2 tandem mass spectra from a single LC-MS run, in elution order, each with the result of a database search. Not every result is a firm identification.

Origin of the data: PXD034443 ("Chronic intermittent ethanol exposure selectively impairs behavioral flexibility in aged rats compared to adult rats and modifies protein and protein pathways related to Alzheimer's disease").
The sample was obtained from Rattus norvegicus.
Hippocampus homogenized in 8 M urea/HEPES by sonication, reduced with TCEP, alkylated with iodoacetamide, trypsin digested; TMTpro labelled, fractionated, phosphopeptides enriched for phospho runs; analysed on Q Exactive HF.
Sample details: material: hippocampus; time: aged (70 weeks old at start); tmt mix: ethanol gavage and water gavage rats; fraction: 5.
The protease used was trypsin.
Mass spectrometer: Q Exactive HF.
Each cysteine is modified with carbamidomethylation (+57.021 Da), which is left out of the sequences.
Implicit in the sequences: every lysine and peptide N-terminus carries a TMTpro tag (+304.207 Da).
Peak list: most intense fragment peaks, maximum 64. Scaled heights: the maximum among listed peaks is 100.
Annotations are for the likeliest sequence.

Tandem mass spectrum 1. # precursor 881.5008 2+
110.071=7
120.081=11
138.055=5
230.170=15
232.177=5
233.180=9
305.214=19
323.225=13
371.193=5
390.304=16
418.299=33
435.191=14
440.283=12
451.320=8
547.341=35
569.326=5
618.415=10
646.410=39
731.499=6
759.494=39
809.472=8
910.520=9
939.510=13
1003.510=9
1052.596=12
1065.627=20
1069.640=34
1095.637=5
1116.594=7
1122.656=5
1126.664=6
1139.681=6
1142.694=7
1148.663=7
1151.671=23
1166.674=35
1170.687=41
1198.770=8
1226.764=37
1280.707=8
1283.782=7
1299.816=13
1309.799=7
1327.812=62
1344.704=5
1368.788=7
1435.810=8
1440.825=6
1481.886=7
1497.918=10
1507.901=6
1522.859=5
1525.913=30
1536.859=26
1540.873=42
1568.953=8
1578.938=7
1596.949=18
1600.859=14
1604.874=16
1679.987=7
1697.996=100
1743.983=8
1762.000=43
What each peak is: no ion series assigned
Possible sequences: unknown

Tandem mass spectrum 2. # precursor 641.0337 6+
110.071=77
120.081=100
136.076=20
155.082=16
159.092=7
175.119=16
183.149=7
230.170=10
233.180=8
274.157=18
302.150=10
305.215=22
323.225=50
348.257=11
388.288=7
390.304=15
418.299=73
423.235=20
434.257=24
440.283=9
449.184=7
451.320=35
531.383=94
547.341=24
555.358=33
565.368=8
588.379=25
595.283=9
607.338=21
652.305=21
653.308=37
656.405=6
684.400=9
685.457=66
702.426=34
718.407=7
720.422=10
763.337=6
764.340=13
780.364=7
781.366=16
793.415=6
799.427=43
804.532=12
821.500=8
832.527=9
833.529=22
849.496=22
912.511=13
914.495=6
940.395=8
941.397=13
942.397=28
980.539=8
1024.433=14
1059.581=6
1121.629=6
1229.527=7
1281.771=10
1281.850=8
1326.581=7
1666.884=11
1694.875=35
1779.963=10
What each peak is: no ion series assigned
Possible sequences: unassigned
Part of the spectrum fits: IIPGFM(ox)CQGGDFTR (3+), giving y1 175.119, y3 423.235, b2 531.383, y5 595.283, y6 652.305, b4 685.457, y7 780.364, b5 832.527, y8 940.395